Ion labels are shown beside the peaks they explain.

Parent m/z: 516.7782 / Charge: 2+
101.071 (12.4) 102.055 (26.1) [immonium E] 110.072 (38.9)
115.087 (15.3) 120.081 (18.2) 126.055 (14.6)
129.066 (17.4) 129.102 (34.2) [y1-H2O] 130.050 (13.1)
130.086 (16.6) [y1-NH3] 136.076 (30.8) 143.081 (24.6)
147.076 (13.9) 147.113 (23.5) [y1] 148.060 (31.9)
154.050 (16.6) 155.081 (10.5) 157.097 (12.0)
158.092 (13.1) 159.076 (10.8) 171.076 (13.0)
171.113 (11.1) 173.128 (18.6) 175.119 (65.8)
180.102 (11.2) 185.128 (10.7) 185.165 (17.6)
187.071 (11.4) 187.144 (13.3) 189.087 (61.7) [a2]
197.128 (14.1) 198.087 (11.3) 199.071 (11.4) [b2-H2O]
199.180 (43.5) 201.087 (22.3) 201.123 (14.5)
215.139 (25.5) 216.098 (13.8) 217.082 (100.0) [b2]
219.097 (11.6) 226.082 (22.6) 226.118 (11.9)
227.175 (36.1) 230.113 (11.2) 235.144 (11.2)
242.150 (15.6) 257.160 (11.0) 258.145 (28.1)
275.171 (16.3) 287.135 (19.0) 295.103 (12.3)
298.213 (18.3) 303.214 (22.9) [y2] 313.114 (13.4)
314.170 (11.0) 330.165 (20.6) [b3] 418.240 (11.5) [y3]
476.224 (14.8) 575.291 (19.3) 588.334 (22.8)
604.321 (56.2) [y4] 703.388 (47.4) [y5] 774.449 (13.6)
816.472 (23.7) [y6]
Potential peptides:
  SEIVWDRK (confidence 99%)
Molecular formula: C46H73N13O14
Error: +1.8 ppm
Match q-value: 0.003
Source protein: Secretion protein HlyD (Synpcc7942_2368, Q31KM1)
Residues: 285-292
Peptide ends: one end was not made by the enzyme

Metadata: Origin (species): Synechococcus elongatus PCC 7942 = FACHB-805. Conditions of this sample: strain: PCC 7942; material: isolated thylakoid membranes; genotype: wild type; medium: BG11; treatment: growth light (40 µmol photons m-2 s-1); time: 14 days. For digestion, trypsin was used. The instrument in this experiment was Q Exactive.